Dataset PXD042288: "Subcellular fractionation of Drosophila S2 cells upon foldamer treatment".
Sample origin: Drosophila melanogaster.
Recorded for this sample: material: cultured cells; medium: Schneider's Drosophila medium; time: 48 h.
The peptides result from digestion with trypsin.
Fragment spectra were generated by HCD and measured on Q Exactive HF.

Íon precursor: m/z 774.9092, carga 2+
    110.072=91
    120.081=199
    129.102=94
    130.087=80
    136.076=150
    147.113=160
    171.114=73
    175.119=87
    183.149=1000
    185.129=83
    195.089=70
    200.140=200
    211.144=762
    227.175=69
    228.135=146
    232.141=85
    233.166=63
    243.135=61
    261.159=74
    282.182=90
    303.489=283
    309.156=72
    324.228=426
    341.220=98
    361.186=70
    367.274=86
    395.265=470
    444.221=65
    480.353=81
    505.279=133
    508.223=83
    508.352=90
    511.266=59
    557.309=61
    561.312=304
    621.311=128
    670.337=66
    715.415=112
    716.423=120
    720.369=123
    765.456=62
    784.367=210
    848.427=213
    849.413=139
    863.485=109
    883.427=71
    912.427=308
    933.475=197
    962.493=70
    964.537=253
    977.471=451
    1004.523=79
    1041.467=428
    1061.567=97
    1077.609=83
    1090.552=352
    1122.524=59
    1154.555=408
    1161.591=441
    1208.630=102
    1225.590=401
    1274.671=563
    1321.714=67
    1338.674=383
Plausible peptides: {"PILALEQYIM(ox)EGR": "99%"}
Mass error: +1.3 ppm
Intensity explained: 68%
Bonds covered: 11 of 12
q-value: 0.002
Organism: Drosophila melanogaster
Residues whose order the peaks leave open: P1-I2
Matched peaks: 136.076 [imm(Y)], 175.119 [y(1)], 183.149 [a(2)], 185.129 [internal LA], 211.144 [b(2)], 227.175 [internal IL], 232.141 [y(2)], 243.135 [internal LE], 324.228 [b(3)], 361.186 [y(3)], 367.274 [a(4)], 395.265 [b(4)], 444.221 [y(4)-CH4SO], 480.353 [a(5)], 508.223 [y(4)], 508.352 [b(5)], 557.309 [y(5)-CH4SO], 621.311 [y(5)], 720.369 [y(6)-CH4SO], 765.456 [b(7)], 784.367 [y(6)], 848.427 [y(7)-CH4SO], 912.427 [y(7)], 977.471 [y(8)-CH4SO], 1041.467 [y(8)], 1090.552 [y(9)-CH4SO], 1154.555 [y(9)], 1161.591 [y(10)-CH4SO], 1225.590 [y(10)], 1274.671 [y(11)-CH4SO], 1338.674 [y(11)]